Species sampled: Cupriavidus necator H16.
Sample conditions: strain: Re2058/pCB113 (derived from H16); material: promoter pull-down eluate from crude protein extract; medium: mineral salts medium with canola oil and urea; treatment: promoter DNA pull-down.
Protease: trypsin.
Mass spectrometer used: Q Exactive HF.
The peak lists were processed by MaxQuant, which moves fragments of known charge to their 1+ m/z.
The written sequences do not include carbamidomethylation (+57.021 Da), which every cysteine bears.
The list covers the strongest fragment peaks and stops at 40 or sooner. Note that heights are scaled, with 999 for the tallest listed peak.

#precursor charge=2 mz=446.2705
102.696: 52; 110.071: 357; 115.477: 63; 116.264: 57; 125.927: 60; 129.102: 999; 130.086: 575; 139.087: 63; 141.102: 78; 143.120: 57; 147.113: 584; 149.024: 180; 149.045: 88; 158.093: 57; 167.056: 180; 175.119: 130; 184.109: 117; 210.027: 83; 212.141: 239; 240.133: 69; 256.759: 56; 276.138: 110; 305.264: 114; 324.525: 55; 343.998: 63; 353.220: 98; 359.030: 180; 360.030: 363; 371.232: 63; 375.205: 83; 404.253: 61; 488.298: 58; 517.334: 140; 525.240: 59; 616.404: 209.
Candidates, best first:
* M[Oxidation]KVLASVK | 99%
Mods: oxidation on M1
Formula: C39H74N10O11S
Monoisotopic mass: 890.5259 Da
Observed mass: 890.526 Da
Fragment ions:
y1	147.113
y4	404.253
y5	517.334
y6	616.404
b2	276.138
b3	375.205
y1-H2O	129.102
y1-NH3	130.086
b2-CH4SO	212.141
int. VLAS	371.232